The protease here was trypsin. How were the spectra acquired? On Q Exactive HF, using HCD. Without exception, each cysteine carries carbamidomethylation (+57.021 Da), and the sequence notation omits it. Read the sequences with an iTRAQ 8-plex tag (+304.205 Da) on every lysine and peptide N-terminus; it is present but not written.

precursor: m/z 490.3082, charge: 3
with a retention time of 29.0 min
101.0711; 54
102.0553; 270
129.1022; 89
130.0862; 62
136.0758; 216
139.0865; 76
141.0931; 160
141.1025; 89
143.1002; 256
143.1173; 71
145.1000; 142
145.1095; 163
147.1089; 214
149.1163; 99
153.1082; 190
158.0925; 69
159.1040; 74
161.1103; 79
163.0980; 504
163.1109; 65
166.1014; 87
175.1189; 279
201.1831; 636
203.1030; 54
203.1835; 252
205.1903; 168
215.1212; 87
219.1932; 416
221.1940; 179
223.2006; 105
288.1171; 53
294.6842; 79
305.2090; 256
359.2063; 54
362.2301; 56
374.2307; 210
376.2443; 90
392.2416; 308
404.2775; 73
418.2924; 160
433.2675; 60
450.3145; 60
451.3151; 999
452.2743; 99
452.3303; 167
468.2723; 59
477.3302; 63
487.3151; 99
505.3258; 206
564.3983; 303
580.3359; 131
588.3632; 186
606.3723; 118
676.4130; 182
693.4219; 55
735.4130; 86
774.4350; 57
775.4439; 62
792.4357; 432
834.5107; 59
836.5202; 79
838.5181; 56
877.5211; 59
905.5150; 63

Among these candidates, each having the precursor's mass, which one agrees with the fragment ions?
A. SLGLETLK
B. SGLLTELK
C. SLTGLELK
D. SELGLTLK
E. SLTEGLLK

The answer is E. b and y ions matched: 5 for A, 4 for B, 6 for C, 4 for D and 8 for E.

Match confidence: 99%
Peaks accounted for: 451.3151 -> y(1), 564.3983 -> y(2), 392.2416 -> b(1), 505.3258 -> b(2), 606.3723 -> b(3), 735.4130 -> b(4), 792.4357 -> b(5), 905.5150 -> b(6), 487.3151 -> b(2)-H2O, 588.3632 -> b(3)-H2O, 477.3302 -> a(2), 877.5211 -> a(6), 288.1171 -> internal TEG, 102.0553 -> imm. E, 305.2090 -> cleaved tag